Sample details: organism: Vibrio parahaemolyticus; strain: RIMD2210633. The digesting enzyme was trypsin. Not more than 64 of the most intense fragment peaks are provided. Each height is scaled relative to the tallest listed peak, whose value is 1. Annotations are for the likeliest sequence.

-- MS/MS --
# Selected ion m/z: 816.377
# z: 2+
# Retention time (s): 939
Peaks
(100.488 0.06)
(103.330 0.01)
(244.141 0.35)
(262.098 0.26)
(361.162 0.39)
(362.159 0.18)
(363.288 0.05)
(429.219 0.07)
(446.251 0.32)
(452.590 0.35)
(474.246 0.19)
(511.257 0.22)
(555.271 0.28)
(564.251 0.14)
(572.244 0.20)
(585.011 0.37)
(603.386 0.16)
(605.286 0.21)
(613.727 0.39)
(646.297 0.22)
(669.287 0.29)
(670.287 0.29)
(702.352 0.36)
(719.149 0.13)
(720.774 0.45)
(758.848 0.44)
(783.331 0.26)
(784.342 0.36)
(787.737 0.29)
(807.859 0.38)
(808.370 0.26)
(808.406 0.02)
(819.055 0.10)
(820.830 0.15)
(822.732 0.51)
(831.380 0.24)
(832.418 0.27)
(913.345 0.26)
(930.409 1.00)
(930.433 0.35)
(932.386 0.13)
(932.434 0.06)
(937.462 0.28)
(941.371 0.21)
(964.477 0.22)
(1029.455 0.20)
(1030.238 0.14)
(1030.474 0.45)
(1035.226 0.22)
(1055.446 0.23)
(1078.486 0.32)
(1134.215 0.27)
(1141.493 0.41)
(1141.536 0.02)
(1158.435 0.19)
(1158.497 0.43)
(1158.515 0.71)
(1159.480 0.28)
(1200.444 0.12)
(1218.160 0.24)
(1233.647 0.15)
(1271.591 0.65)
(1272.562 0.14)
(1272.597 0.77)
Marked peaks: b4 474.246 | y5 669.287 | b6 702.352 | y6 783.331 | precursor-NH3++ 807.859 | y7 930.409 | y8 1029.455 | b9 1078.486 | y9-NH3 1141.493 | y9 1158.497 | y10 1271.591 | y10 isotope 1272.597
Candidate: M(+15.99)NVIEVFNDSYER - firm, 99%
PTMs: oxidation on M1; Formula: C70H106N18O25S; Calculated monoisotopic mass: 1630.7297 Da; Precursor neutral mass: 1630.739 Da; Stretches of unproven order: M1-V3, S10-R13